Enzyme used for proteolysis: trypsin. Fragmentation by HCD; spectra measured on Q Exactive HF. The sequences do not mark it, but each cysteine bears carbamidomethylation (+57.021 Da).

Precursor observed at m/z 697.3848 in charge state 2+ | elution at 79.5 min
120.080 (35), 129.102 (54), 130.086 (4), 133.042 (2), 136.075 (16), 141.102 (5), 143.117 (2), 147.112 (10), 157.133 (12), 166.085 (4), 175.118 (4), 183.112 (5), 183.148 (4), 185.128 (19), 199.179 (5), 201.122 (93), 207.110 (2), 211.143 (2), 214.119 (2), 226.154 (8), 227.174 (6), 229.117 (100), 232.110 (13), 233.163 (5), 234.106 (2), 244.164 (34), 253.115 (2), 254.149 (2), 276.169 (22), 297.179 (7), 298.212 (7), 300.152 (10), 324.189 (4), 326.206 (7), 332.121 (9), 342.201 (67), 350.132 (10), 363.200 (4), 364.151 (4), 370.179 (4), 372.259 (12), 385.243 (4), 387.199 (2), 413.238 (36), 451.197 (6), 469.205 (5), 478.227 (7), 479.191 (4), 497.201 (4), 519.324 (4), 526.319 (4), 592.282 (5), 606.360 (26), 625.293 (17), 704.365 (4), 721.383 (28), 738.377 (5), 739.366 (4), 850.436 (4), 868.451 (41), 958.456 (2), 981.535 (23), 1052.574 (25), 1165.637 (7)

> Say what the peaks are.
| m/z | ion |
|---|---|
| 147.112 | y1 |
| 244.164 | y2 |
| 372.259 | y3 |
| 519.324 | y4 |
| 606.360 | y5 |
| 721.383 | y6 |
| 868.451 | y7 |
| 981.535 | y8 |
| 1052.574 | y9 |
| 229.117 | b2 |
| 342.201 | b3 |
| 413.238 | b4 |
| 526.319 | b5 |
| 129.102 | y1-H2O |
| 130.086 | y1-NH3 |
| 226.154 | y2-H2O |
| 850.436 | y7-H2O |
| 324.189 | b3-H2O |
| 201.122 | a2 |
| 385.243 | a4 |
| 157.133 | internal LA-CO |
| 185.128 | internal LA |
| 199.179 | internal LL-CO |
| 227.174 | internal LL |
| 276.169 | internal FK |
| 298.212 | internal LLA |
| 332.121 | internal FN[Deamidated]S-H2O |
| 350.132 | internal FN[Deamidated]S |
| 363.200 | internal SFK |
| 478.227 | internal N[Deamidated]SFK |
| 497.201 | internal FN[Deamidated]SF |
| 120.080 | F immonium |

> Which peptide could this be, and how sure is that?
DLLALFN[Deamidated]SFKPK
Probability: 99%

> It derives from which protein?
ESF1 homolog (Esf1, Q3V1V3), residues 358 to 369.

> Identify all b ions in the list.
b2, b3, b4 and b5.

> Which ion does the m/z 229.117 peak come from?
The signal at m/z 229.117 is annotated b2: the first 2 residues (DL), charge 1+.